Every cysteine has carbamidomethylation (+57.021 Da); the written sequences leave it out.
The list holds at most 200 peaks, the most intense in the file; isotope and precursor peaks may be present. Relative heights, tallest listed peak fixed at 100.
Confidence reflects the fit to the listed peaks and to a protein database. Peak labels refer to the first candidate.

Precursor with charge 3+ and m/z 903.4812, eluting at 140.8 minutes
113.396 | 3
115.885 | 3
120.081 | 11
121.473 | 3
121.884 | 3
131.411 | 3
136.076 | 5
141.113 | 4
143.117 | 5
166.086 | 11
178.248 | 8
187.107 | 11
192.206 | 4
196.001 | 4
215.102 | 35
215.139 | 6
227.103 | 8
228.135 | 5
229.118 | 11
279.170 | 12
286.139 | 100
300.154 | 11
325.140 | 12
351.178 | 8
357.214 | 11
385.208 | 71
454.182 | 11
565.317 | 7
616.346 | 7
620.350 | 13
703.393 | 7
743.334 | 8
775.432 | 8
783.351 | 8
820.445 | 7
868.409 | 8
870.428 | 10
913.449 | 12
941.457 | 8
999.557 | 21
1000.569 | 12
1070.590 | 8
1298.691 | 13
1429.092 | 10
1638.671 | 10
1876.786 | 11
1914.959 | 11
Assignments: 166.086 y1 +F, 279.170 y2 +L, 616.346 y5 +HVT, 999.557 y9, 1070.590 y10 +A, 1298.691 y12 +DL, 215.102 b2 +DV, 286.139 b3 +A, 385.208 b4 +V, 870.428 b10, 187.107 a2, 357.214 a4, 215.139 internal-TL, 228.135 internal-IGG, 229.118 internal-VE, 300.154 internal-VEA, 351.178 internal-VNH, 120.081 immonium F, 1000.569 y9 isotope
Peptide candidates:
- DVAVIGGGNSGVEAAIDLAGIVNHVTLF 90%
Modifications: none | Molecular formula: C120H194N32O39 | Monoisotopic mass: 2707.4181 Da | Error: +1.4 ppm | Explained intensity: 64% | Protein match: Alkyl hydroperoxide reductase subunit F (ahpF, P66012) | Residues: 347-374 | Neutral mass: 2707.422 Da

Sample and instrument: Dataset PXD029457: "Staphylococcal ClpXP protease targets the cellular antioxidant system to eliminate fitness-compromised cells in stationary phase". Biological source: Staphylococcus aureus. The digestion used trypsin. Analysis was carried out on Orbitrap Fusion Lumos.